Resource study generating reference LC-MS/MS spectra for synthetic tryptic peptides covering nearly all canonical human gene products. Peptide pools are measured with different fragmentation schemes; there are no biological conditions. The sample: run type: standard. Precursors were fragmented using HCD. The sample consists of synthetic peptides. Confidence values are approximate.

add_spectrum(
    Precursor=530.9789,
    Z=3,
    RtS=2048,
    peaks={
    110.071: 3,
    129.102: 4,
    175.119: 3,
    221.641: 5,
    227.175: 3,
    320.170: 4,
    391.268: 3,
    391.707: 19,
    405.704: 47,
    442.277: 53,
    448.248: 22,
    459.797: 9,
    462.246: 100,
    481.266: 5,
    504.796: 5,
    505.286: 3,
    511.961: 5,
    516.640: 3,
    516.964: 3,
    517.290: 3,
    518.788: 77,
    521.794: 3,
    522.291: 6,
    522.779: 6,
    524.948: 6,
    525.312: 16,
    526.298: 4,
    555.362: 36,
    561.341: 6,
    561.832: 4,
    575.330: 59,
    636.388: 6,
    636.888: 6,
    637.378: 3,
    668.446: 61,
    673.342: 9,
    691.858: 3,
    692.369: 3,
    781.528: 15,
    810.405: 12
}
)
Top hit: YRPQQHLLLPLGR
Match probability: 99%
Not ruled out: none close
Calculated monoisotopic mass: 1589.9154 Da
Explained intensity: 80%
Order not fixed by the main ion series: Y1-R2, P3-Q5, P10-G12
Explained peaks: y1 (175.119); y4 (442.277); y4^2 (221.641); y5 (555.362); y6 (668.446); y7 (781.528); y7^2 (391.268); y8^2 (459.797); y11^2 (636.388); b2 (320.170); b5 (673.342); b6 (810.405); b6^2 (405.704); b7^2 (462.246); b8^2 (518.788); b9^2 (575.330); internal-LL (227.175); immonium H (110.071); y11^2+i (636.888)